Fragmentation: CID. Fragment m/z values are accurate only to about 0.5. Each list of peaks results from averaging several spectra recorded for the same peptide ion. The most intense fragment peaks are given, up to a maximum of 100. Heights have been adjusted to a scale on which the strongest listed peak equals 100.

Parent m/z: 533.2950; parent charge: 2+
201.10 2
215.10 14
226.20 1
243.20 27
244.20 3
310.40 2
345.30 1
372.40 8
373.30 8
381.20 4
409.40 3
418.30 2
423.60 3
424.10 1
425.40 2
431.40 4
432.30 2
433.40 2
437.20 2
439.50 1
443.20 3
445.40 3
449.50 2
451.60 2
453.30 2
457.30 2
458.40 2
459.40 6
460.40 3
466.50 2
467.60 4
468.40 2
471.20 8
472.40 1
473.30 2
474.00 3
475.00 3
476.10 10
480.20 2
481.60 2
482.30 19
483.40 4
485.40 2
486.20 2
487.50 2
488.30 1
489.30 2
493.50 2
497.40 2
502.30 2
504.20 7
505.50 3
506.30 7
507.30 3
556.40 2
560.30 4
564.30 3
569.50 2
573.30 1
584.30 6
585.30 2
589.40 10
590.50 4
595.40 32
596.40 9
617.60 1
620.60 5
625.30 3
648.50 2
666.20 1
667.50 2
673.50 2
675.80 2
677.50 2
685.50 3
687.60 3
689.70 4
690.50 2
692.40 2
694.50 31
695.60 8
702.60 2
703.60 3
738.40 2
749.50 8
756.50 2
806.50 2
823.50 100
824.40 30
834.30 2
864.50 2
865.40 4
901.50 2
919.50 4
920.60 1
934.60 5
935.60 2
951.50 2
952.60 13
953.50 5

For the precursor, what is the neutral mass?
The m/z less the proton mass (1.00728), all multiplied by 2, is 1064.575 Da.

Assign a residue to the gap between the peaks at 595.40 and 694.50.
The separation is 99.10, consistent with valine (V) at residue mass 99.07.

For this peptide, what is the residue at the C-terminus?
It is lysine (K).

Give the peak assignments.
y7 823.50
y5 595.40
y6 694.50
y7 isotope 824.40
b2 243.20
y4 482.30
a2 215.10
y8 952.60
y5 isotope 596.40
y6 isotope 695.60
b3 372.40
b4 471.20
b5 584.30
y8 isotope 953.50
y8-H2O 934.60
b8 919.50
y3 381.20
y4 isotope 483.40
b6 685.50
b6-H2O 667.50
b7 756.50
b4-H2O 453.30
a5 556.40
y7-NH3 806.50
y8-H2O isotope 935.60
b5 isotope 585.30
b8 isotope 920.60
b4 isotope 472.40

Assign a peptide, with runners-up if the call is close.
* LEEVLTAYK: 99%